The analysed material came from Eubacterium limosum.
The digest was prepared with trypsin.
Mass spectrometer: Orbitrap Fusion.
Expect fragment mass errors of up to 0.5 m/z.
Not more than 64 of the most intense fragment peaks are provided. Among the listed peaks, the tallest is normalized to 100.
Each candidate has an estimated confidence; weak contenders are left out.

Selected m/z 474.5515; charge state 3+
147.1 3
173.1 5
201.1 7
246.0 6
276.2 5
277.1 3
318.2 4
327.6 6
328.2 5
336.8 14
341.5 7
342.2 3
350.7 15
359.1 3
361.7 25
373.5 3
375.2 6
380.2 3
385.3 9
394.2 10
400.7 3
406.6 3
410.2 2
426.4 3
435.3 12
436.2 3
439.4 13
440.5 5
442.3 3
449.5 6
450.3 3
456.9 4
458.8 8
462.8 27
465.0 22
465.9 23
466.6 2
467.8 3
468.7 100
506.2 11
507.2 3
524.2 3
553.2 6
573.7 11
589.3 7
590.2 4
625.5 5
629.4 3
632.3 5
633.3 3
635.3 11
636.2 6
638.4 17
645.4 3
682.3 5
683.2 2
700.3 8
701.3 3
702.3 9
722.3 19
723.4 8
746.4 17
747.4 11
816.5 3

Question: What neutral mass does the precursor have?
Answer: The value is 1420.633 Da, the product of (m/z − 1.00728) and 3.

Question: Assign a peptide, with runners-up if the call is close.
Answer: DAHAASFSEMVEK - 0.99

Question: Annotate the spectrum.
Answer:
ion	m/z
y1	147.1
y2	276.2
b7²⁺	350.7
y6²⁺	361.7
y3	375.2
b8-H2O²⁺	385.3
b8²⁺	394.2
y7²⁺	435.3
b9²⁺	458.8
precursor-H2O³⁺	468.7
y4	506.2
y4+i	507.2
b10²⁺	524.2
b6	553.2
b11²⁺	573.7
y5	635.3
y5+i	636.2
b12²⁺	638.4
b7-H2O	682.3
b7-H2O+i	683.2
b7	700.3
b7+i	701.3
y6	722.3
y6+i	723.4

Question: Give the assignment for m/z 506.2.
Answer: Peak m/z 506.2 -> y4: the last 4 residues (MVEK), charge 1+.

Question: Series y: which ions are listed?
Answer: y1, y2, y3, y4, y5, y6 and y7.

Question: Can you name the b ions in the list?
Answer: b6, b7, b8, b9, b10, b11 and b12.